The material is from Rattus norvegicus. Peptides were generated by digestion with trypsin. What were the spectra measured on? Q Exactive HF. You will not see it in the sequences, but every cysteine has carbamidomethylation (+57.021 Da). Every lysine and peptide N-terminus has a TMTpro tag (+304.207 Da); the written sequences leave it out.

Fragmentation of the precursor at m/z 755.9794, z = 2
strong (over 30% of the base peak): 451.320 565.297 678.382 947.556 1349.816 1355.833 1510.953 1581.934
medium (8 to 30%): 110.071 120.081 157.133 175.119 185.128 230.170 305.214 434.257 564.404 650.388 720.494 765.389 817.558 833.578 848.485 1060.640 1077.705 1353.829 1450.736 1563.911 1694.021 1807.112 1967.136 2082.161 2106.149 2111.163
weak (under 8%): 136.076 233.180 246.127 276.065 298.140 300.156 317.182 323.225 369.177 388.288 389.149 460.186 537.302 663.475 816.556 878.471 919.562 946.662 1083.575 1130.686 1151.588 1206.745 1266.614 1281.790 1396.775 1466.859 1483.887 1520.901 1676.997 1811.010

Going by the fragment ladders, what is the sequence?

The precursor at m/z 755.9794, charge 2+, has a neutral mass of 1509.944 Da.

y series, C-terminal end first, starting from the mass of water plus a proton (19.018):
y1 451.320: +432.302 = K(+304.21)
y2 564.404: +113.084 = L/I
y3 663.475: +99.071 = V
y4 720.494: +57.019 = G
y5 833.578: +113.084 = L/I
y6 946.662: +113.084 = L/I
y7 1077.705: +131.043 = M
Mass difference, last y ion to MH+: 433.25 = E with the terminal +304.21

b series | from N-terminus | start H+ (1.007):
b1 434.257: +433.250 = E with the terminal +304.21
b2 565.297: +131.040 = M
b3 678.382: +113.085 = L/I
b5 848.485: +170.103 = possibly A + V, or G + L/I
b6 947.556: +99.071 = V
b7 1060.640: +113.084 = L/I
MH+ less water exceeds the last b ion by 432.30, corresponding to K(+304.21)

For the matched peptide, EMILGVLK, the calculated mass is 1509.945 Da. The ladders do not distinguish L from I.

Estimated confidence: 99%
Identified fragments: whole tag = 305.21, b1 = 434.26, y1 = 451.32, a2 = 537.30, y2 = 564.40, b2 = 565.30, a3 = 650.39, y3 = 663.48, b3 = 678.38, y4 = 720.49, y5-NH3 = 816.56, y5 = 833.58, b5 = 848.49, a6 = 919.56, y6 = 946.66, b6 = 947.56, b7 = 1060.64, y7 = 1077.71, precursor = 1510.95